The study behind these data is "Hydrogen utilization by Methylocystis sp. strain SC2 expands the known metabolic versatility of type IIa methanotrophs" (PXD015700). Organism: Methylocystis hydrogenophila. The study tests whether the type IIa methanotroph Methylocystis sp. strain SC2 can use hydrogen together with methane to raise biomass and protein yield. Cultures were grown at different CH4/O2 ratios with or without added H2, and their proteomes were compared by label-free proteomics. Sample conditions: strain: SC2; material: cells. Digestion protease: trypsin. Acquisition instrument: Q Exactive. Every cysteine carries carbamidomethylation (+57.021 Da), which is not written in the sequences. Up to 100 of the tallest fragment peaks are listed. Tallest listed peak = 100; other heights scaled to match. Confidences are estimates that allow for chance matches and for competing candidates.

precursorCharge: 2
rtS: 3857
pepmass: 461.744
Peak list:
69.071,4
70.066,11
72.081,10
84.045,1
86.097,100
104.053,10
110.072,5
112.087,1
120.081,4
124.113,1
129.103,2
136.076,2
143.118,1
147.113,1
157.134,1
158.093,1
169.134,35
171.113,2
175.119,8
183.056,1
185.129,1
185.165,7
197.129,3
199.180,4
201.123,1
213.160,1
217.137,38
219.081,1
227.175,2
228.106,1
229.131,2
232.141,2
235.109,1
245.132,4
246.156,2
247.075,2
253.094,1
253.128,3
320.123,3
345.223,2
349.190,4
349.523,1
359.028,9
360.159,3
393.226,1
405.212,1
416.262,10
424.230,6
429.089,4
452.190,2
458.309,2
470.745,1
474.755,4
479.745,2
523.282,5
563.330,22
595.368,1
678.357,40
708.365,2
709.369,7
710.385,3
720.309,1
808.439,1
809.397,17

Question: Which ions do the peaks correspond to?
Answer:
ion	m/z
y1 +R	175.119
y2 +A	246.156
y4 +GI	416.262
y5 +F	563.330
y6 +D	678.357
y7 +M	809.397
b2 +IM	245.132
b3 +D	360.159
y1-NH3	158.093
y2-NH3	229.131
a2	217.137
int(GI-CO)	143.118
int(IA-CO)	157.134
int(GI)	171.113
int(IA)	185.129
int(MD-CO)	219.081
int(MD)	247.075
int(DFG)	320.123
imm. L/I	86.097
imm. M	104.053
imm. R-NH3	112.087
imm. F	120.081

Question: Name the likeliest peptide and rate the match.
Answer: IMDFGIAR, 0.99

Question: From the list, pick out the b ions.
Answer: b2 and b3.

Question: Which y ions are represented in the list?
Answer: y1, y2, y4, y5, y6 and y7.

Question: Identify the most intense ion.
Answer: At m/z 86.097: imm. L/I, corresponding to the immonium ion of leucine or isoleucine.

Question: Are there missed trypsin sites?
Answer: No missed cleavages.